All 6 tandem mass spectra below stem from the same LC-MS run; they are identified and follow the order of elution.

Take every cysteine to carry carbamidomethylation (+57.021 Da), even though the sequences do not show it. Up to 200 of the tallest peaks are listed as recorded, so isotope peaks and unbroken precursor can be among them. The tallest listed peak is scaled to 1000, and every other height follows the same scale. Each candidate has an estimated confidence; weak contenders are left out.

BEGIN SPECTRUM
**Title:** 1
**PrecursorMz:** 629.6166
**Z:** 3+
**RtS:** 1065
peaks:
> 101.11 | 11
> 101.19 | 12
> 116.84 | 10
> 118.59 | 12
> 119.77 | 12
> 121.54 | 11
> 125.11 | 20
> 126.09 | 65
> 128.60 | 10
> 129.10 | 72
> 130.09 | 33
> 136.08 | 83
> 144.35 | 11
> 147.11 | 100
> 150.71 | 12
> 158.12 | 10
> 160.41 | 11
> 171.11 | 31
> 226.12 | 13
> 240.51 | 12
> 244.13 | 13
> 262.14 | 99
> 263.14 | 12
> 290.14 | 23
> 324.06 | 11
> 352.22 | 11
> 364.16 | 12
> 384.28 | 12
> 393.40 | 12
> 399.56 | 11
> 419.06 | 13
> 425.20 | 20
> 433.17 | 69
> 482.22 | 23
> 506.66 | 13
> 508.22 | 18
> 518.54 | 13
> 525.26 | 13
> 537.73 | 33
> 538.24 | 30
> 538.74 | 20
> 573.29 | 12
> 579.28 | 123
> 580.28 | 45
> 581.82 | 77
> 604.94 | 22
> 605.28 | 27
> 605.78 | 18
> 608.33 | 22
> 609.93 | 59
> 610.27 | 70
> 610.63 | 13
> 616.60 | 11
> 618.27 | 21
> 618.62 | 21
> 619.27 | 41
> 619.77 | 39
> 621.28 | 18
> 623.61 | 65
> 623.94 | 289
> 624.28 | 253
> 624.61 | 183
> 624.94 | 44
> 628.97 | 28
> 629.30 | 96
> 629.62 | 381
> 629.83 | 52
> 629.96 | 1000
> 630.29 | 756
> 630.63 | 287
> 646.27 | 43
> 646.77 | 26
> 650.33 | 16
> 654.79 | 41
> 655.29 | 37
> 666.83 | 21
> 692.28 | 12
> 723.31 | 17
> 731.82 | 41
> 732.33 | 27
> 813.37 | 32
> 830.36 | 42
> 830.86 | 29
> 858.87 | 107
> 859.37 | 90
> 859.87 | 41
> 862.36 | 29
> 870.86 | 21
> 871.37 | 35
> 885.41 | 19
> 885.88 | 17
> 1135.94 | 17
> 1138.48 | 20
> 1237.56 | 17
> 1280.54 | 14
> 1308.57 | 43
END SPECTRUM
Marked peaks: 147.11 is y1+, 262.14 is y2+, 425.20 is y3+, 482.22 is y4+, 579.28 is y5+, 290.14 is y5++, 650.33 is y6+, 813.37 is y7+, 830.36 is y14++, 858.87 is y15++, 171.11 is b1+, 537.73 is b9++, 619.27 is b10++, 1308.57 is b11+, 654.79 is b11++, 731.82 is b13++, 870.86 is b15++, 129.10 is y1-H2O+, 130.09 is y1-NH3+, 244.13 is y2-H2O+, 646.27 is b11-NH3++, 723.31 is b13-NH3++, 862.36 is b15-NH3++, 623.61 is p-H2O+++, 623.94 is p-NH3+++, 629.62 is p+++, 226.12 is internal-APG, 433.17 is internal-PGYD, 101.11 is imm(K), 136.08 is imm(Y), 263.14 is y2+ isotope, 538.24 is b9++ isotope, 538.74 is b9++ 2nd isotope, 580.28 is y5+ isotope, 624.28 is p-NH3+++ isotope, 624.61 is p-NH3+++ 2nd isotope, 624.94 is p-NH3+++ 3rd isotope, 646.77 is b11-NH3++ isotope, 655.29 is b11++ isotope, 732.33 is b13++ isotope, 830.86 is y14++ isotope, 859.37 is y15++ isotope, 859.87 is y15++ 2nd isotope, 871.37 is b15++ isotope
Best match: (ac)-KGSCERDAQYAPGYDK (confidence 0.99)
Modified residues: acetylation on the N-terminus | Elemental formula: C79H119N23O29S | Monoisotopic mass: 1885.8265 Da | Precursor error: +0.8 ppm | Species: Homo sapiens

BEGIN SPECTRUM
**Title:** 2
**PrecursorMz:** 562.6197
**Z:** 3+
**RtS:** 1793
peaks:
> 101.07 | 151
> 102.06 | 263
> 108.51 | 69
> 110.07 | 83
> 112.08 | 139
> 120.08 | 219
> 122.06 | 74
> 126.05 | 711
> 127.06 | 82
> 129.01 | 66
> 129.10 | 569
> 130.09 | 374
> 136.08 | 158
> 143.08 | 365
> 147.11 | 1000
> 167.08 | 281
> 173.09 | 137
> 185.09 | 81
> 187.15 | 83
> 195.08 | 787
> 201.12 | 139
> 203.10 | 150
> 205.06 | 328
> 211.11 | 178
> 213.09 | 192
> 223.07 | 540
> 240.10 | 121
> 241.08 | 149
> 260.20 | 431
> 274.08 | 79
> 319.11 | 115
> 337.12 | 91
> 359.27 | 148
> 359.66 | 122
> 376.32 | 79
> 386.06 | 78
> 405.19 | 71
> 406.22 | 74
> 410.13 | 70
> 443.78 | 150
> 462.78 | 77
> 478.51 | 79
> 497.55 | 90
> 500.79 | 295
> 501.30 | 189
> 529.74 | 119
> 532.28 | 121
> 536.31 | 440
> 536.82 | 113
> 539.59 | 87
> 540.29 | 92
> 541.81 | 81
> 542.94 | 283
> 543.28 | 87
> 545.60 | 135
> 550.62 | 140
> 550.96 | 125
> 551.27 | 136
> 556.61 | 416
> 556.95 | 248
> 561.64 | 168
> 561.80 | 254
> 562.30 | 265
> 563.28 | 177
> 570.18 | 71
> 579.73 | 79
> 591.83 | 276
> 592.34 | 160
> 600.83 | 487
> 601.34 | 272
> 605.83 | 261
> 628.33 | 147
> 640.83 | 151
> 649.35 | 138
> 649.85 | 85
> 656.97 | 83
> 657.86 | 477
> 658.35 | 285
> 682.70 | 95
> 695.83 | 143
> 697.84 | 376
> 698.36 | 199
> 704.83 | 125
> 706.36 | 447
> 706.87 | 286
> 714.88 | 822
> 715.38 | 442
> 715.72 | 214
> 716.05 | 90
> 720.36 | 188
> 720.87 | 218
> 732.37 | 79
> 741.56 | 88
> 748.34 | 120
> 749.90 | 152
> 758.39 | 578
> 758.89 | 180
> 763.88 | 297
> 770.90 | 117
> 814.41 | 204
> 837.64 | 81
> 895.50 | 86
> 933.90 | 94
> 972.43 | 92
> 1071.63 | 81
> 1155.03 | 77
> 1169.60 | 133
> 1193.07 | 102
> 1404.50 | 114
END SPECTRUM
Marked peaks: 147.11 is y1+, 260.20 is y2+, 359.27 is y3+, 500.79 is y8++, 1071.63 is y9+, 536.31 is y9++, 600.83 is y10++, 657.86 is y11++, 714.88 is y12++, 758.39 is y13++, 129.10 is y1-H2O+, 130.09 is y1-NH3+, 591.83 is y10-H2O++, 649.35 is y11-NH3++, 706.36 is y12-NH3++, 240.10 is b2-H2O+, 241.08 is b2-NH3+, 704.83 is b12-H2O++, 143.08 is a1+, 556.61 is p-H2O+++, 556.95 is p-NH3+++, 101.07 is imm(Q), 102.06 is imm(E), 536.82 is y9++ isotope, 592.34 is y10-H2O++ isotope, 601.34 is y10++ isotope, 649.85 is y11-NH3++ isotope, 658.35 is y11++ isotope, 706.87 is y12-NH3++ isotope, 715.38 is y12++ isotope, 758.89 is y13++ isotope
Best match: (ac)-QSNNEANLREEVLK (confidence 0.99)
Modified residues: acetylation on the N-terminus | Elemental formula: C69H116N22O27 | Monoisotopic mass: 1684.8380 Da | Precursor error: -0.4 ppm | Species: Homo sapiens

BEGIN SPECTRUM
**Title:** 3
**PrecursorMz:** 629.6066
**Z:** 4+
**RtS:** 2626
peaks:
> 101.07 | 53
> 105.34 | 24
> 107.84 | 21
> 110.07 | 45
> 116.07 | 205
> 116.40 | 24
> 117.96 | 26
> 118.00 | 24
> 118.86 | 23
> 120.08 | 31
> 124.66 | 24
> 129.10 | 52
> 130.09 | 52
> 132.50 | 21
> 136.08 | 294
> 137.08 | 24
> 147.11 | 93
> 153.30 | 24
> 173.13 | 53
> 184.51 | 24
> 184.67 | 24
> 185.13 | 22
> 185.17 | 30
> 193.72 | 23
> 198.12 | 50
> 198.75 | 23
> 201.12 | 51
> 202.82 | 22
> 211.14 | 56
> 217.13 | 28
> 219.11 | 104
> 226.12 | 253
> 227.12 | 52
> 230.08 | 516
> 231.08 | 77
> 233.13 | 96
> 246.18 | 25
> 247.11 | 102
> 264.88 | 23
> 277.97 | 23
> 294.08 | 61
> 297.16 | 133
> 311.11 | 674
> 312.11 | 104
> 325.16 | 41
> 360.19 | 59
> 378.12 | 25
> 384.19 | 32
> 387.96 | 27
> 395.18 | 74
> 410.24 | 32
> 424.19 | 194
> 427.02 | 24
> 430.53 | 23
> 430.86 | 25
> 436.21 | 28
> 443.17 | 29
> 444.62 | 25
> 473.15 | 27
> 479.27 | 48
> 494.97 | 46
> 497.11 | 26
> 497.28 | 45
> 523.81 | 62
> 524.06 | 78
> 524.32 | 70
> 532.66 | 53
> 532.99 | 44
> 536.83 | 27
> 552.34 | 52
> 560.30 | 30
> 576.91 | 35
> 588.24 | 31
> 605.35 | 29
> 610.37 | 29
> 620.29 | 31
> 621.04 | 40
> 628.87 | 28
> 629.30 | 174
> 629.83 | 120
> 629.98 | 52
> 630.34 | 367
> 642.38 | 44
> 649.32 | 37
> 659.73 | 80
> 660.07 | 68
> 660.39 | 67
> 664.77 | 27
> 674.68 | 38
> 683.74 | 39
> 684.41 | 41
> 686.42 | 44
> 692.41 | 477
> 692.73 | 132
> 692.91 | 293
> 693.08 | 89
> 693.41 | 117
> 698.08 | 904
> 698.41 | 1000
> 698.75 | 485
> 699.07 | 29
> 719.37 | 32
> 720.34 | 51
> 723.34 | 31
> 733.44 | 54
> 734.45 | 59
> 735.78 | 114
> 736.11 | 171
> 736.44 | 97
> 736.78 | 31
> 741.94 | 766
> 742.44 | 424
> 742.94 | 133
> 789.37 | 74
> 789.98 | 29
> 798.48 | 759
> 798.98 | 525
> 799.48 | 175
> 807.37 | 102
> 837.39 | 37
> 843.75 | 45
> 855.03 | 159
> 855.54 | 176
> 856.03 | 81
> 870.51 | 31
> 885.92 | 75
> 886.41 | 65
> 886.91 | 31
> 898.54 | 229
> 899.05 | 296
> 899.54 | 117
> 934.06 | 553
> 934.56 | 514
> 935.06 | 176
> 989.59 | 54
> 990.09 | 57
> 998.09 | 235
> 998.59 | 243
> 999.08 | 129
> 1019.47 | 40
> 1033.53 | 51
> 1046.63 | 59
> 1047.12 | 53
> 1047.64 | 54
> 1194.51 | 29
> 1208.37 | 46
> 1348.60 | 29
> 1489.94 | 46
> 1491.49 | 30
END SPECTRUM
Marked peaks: 147.11 is y1+, 692.41 is y13++, 741.94 is y14++, 494.97 is y14+++, 798.48 is y15++, 532.66 is y15+++, 855.03 is y16++, 898.54 is y17++, 934.06 is y18++, 998.09 is y19++, 698.08 is y20+++, 523.81 is y20++++, 735.78 is y21+++, 311.11 is b2+, 424.19 is b3+, 720.34 is b6+, 807.37 is b7+, 1033.53 is b9+, 129.10 is y1-H2O+, 130.09 is y1-NH3+, 733.44 is y14-NH3++, 247.11 is b2-CH4SO+, 360.19 is b3-CH4SO+, 789.37 is b7-H2O+, 173.13 is internal-SI-CO, 185.13 is internal-AI, 198.12 is internal-PQ-CO, 201.12 is internal-SI, 211.14 is internal-LP, 226.12 is internal-PQ, 297.16 is internal-PQA, 384.19 is internal-PQAS, 410.24 is internal-LPQA, 101.07 is imm(Q), 136.08 is imm(Y), 137.08 is imm(Y) isotope, 227.12 is internal-PQ isotope, 312.11 is b2+ isotope, 524.06 is y20++++ isotope, 524.32 is y20++++ 2nd isotope, 532.99 is y15+++ isotope, 692.91 is y13++ isotope, 693.41 is y13++ 2nd isotope, 698.41 is y20+++ isotope, 698.75 is y20+++ 2nd isotope, 736.11 is y21+++ isotope, 736.44 is y21+++ 2nd isotope, 736.78 is y21+++ 3rd isotope, 742.44 is y14++ isotope, 742.94 is y14++ 2nd isotope, 798.98 is y15++ isotope, 799.48 is y15++ 2nd isotope, 899.05 is y17++ isotope, 899.54 is y17++ 2nd isotope, 934.56 is y18++ isotope, 935.06 is y18++ 2nd isotope, 998.59 is y19++ isotope, 999.08 is y19++ 2nd isotope
Best match: YM(ox)LPQASILVTTRPSAIGRIPSK (confidence 0.90)
Modified residues: oxidation on M2 | Elemental formula: C112H191N31O32S | Monoisotopic mass: 2514.3992 Da | Precursor error: -0.8 ppm | Species: Homo sapiens

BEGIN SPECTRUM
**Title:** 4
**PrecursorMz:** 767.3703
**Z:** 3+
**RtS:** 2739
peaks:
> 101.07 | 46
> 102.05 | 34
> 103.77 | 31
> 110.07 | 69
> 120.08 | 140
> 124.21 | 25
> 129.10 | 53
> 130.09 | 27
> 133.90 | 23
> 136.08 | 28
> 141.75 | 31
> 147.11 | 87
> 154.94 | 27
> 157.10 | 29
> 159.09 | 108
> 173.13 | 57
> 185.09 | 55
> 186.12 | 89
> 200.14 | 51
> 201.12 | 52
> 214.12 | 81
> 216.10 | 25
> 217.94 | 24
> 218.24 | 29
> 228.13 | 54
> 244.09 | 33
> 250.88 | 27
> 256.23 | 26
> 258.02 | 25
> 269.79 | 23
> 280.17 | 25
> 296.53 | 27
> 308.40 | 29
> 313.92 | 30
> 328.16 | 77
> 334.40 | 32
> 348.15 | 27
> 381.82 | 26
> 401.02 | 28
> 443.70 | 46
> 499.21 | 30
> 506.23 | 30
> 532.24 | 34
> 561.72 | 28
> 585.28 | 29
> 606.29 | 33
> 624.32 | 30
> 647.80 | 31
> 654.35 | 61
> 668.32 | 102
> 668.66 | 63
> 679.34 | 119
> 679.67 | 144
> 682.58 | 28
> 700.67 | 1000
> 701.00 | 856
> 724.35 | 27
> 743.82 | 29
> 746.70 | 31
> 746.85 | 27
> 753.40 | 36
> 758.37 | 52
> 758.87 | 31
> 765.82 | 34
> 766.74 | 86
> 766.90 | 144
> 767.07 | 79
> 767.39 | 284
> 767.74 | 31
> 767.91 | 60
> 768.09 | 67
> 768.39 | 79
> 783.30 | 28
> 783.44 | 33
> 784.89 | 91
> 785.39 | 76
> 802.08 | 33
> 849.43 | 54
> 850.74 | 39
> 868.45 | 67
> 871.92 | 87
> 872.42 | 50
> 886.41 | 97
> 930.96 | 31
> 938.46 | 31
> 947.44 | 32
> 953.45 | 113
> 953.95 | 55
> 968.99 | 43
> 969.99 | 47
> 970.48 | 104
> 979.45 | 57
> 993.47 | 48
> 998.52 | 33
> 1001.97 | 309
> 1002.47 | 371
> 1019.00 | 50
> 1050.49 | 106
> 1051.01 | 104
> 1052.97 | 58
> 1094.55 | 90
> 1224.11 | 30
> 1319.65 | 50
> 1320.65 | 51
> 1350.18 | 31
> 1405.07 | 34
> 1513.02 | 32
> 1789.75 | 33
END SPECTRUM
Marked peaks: 147.11 is y1+, 654.35 is y5+, 753.40 is y6+, 868.45 is y7+, 784.89 is y13++, 871.92 is y15++, 953.45 is y16++, 1001.97 is y17++, 668.32 is y17+++, 1050.49 is y18++, 700.67 is y18+++, 201.12 is b2+, 129.10 is y1-H2O+, 130.09 is y1-NH3+, 979.45 is y8-NH3+, 993.47 is y17-NH3++, 280.17 is b3-H2O+, 173.13 is a2+, 348.15 is internal-PYS, 532.24 is internal-PPYSS, 101.07 is imm(Q), 102.05 is imm(E), 120.08 is imm(F), 136.08 is imm(Y), 668.66 is y17+++ isotope, 701.00 is y18+++ isotope, 785.39 is y13++ isotope, 953.95 is y16++ isotope, 1002.47 is y17++ isotope
Best match: LSPPYSSPQEFAQDVGRM(ox)FK (confidence 0.90)
Modified residues: oxidation on M18 | Elemental formula: C103H154N26O32S | Monoisotopic mass: 2299.0943 Da | Precursor error: -2.3 ppm | Species: Homo sapiens

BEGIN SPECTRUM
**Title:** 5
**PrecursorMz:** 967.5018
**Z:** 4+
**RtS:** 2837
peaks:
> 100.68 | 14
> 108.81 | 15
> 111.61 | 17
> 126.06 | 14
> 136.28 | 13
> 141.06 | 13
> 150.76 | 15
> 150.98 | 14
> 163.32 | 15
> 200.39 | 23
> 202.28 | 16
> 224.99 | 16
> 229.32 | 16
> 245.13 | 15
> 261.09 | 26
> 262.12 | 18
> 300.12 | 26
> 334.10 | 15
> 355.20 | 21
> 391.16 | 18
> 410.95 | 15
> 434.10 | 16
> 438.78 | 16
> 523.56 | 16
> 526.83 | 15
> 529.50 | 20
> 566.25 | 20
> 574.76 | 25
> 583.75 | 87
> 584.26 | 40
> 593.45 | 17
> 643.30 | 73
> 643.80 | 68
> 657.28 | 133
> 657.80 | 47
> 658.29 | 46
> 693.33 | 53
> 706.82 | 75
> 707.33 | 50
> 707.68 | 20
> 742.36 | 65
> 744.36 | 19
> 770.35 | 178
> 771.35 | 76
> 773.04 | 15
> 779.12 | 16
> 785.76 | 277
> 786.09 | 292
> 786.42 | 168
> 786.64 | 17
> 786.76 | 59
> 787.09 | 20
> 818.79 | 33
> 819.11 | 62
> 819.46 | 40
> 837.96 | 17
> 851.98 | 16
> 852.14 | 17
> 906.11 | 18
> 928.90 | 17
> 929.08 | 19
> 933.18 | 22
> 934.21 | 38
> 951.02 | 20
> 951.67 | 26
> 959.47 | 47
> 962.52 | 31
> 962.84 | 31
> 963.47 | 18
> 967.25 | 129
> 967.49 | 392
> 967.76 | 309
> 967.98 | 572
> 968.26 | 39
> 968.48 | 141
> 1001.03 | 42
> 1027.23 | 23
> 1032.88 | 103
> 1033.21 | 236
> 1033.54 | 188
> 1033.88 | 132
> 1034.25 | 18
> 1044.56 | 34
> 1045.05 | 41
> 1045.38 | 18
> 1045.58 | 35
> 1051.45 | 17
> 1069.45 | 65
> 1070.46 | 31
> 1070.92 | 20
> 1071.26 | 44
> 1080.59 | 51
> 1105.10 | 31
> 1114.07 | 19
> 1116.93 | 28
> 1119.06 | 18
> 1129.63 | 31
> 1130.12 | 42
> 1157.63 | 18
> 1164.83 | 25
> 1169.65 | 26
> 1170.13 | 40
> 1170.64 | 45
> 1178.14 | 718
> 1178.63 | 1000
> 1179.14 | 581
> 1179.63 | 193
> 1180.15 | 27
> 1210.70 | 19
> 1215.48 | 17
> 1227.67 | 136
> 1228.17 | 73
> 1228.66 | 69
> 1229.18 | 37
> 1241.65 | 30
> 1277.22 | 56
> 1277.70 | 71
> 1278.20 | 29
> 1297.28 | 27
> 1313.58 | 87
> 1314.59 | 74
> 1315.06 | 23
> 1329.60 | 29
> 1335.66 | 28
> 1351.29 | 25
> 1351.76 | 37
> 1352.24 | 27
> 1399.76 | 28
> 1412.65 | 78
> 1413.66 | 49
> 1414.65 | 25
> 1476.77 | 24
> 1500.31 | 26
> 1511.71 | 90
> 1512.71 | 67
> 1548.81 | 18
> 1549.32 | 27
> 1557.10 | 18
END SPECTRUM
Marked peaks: 1001.03 is y19++, 1044.56 is y20++, 1129.63 is y22++, 1178.14 is y23++, 785.76 is y23+++, 1227.67 is y24++, 818.79 is y24+++, 1277.22 is y25++, 933.18 is y27+++, 1500.31 is y29++, 1548.81 is y30++, 1032.88 is y30+++, 262.12 is b2+, 391.16 is b3+, 770.35 is b6+, 1069.45 is b9+, 583.75 is b10++, 1313.58 is b11+, 657.28 is b11++, 1412.65 is b12+, 706.82 is b12++, 1511.71 is b13+, 1051.45 is b9-H2O+, 574.76 is b10-H2O++, 742.36 is a6+, 967.25 is p++++, 245.13 is internal-PF, 300.12 is internal-PDS, 355.20 is internal-PVAS, 584.26 is b10++ isotope, 707.33 is b12++ isotope, 786.09 is y23+++ isotope, 786.42 is y23+++ 2nd isotope, 786.76 is y23+++ 3rd isotope, 967.49 is p++++ isotope, 1033.21 is y30+++ isotope, 1033.54 is y30+++ 2nd isotope, 1033.88 is y30+++ 3rd isotope, 1045.05 is y20++ isotope, 1130.12 is y22++ isotope, 1178.63 is y23++ isotope, 1179.14 is y23++ 2nd isotope, 1179.63 is y23++ 3rd isotope, 1228.17 is y24++ isotope, 1228.66 is y24++ 2nd isotope, 1314.59 is b11+ isotope, 1512.71 is b13+ isotope, 1549.32 is y30++ isotope
Best match: FNEEHIPDSPFVVPVASPSGDARRLTVSSLQESGLK selected as M+1 (confidence 0.90)
Modified residues: none | Elemental formula: C170H269N47O56 | Monoisotopic mass: 3864.9646 Da | Species: Homo sapiens

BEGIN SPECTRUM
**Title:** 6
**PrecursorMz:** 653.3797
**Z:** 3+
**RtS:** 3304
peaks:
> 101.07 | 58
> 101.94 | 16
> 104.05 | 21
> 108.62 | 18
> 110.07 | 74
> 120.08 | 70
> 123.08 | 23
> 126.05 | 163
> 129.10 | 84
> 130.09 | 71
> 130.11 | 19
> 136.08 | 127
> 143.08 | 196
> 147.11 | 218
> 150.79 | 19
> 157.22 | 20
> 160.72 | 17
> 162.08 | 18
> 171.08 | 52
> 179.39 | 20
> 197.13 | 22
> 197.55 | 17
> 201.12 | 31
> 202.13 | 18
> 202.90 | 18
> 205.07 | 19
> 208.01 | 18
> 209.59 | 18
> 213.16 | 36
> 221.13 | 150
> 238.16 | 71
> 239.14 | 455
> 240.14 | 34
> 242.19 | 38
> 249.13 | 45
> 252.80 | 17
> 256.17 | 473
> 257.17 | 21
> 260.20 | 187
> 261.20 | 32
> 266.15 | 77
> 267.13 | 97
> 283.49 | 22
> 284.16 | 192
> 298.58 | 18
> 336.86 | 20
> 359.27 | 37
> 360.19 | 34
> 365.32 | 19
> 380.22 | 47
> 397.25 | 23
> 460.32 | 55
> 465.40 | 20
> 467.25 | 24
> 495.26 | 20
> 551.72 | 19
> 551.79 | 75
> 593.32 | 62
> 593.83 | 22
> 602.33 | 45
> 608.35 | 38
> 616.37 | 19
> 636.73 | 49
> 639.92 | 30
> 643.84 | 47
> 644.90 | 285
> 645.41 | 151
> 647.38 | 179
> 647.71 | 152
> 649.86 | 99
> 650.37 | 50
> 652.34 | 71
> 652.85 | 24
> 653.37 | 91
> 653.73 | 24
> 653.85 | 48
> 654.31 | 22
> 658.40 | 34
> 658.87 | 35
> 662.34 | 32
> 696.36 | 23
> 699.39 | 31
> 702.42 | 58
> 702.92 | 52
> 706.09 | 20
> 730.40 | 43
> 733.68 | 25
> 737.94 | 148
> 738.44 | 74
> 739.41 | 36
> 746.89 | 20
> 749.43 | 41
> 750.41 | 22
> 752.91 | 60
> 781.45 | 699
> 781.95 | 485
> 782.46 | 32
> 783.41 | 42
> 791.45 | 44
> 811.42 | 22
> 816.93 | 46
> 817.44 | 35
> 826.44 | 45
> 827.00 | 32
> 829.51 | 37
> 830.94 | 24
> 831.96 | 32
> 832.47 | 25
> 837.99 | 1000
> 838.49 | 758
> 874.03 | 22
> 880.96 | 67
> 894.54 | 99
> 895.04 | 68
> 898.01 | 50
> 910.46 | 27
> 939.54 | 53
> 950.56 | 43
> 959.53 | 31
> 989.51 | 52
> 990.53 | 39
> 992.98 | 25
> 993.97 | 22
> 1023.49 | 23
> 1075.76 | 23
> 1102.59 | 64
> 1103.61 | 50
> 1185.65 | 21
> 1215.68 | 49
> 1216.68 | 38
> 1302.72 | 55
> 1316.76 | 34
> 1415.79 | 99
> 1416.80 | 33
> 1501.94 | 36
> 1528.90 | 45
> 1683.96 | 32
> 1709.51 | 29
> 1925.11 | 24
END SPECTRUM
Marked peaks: 147.11 is y1+, 260.20 is y2+, 359.27 is y3+, 460.32 is y4+, 644.90 is y11++, 702.42 is y12++, 737.94 is y13++, 781.45 is y14++, 837.99 is y15++, 894.54 is y16++, 171.08 is b1+, 284.16 is b2+, 397.25 is b3+, 783.41 is b7+, 939.54 is b8+, 129.10 is y1-H2O+, 130.09 is y1-NH3+, 242.19 is y2-H2O+, 266.15 is b2-H2O+, 267.13 is b2-NH3+, 380.22 is b3-NH3+, 467.25 is b4-NH3+, 791.45 is b14-H2O++, 898.01 is b16-NH3++, 143.08 is a1+, 256.17 is a2+, 647.38 is p-H2O+++, 197.13 is internal-PV, 201.12 is internal-LS, 213.16 is internal-VL, 360.19 is internal-PVY, 101.07 is imm(Q), 136.08 is imm(Y), 130.11 is y1-H2O+ isotope, 257.17 is a2+ isotope, 261.20 is y2+ isotope, 645.41 is y11++ isotope, 647.71 is p-H2O+++ isotope, 702.92 is y12++ isotope, 738.44 is y13++ isotope, 781.95 is y14++ isotope, 782.46 is y14++ 2nd isotope, 838.49 is y15++ isotope, 895.04 is y16++ isotope
Best match: (ac)-QILSADLRSPVYLTVLK (confidence 0.99)
Modified residues: acetylation on the N-terminus | Elemental formula: C90H152N22O26 | Monoisotopic mass: 1957.1248 Da | Precursor error: -3.8 ppm | Species: Homo sapiens

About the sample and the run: Source species: Homo sapiens. Enzyme: trypsin. Precursors were fragmented using HCD.